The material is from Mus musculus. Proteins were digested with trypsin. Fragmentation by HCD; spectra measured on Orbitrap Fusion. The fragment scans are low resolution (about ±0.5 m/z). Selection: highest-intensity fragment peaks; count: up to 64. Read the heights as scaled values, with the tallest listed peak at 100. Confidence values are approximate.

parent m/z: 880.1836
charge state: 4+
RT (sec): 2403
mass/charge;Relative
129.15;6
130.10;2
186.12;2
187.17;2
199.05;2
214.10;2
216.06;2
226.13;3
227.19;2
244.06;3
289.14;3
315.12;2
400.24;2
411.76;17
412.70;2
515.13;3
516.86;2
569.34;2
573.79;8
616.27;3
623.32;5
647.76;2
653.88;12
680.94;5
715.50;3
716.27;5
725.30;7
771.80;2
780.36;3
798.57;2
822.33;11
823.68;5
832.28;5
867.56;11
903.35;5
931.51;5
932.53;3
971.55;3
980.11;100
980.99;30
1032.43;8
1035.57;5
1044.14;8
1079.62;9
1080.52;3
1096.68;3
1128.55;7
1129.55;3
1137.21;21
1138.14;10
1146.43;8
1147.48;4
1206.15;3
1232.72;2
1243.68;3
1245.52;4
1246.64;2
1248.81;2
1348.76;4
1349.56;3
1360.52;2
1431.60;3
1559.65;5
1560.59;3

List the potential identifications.
KSPSSESEAENVDAQPQSTVRPEEIPPIPENR (99%)

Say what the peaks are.
289.14 [y_2], 515.13 [y_4], 725.30 [y_6], 822.33 [y_7], 411.76 [y_7++], 867.56 [y_15++], 931.51 [y_16++], 980.11 [y_17++], 653.88 [y_17+++], 1044.14 [y_18++], 1079.62 [y_19++], 1137.21 [y_20++], 1243.68 [y_22++], 216.06 [b_2], 400.24 [b_4], 244.06 [b_5++], 616.27 [b_6], 832.28 [b_8], 903.35 [b_9], 1032.43 [b_10], 1146.43 [b_11], 573.79 [b_11++], 1245.52 [b_12], 623.32 [b_12++], 1360.52 [b_13], 680.94 [b_13++], 1431.60 [b_14], 716.27 [b_14++], 780.36 [b_15++], 1348.76 [b_25++], 1147.48 [b_11 isotope], 1246.64 [b_12 isotope]

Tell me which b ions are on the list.
b2, b4, b5, b6, b8, b9, b10, b11, b12, b13, b14, b15 and b25.

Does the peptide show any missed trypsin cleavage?
The peptide has 1, after K1.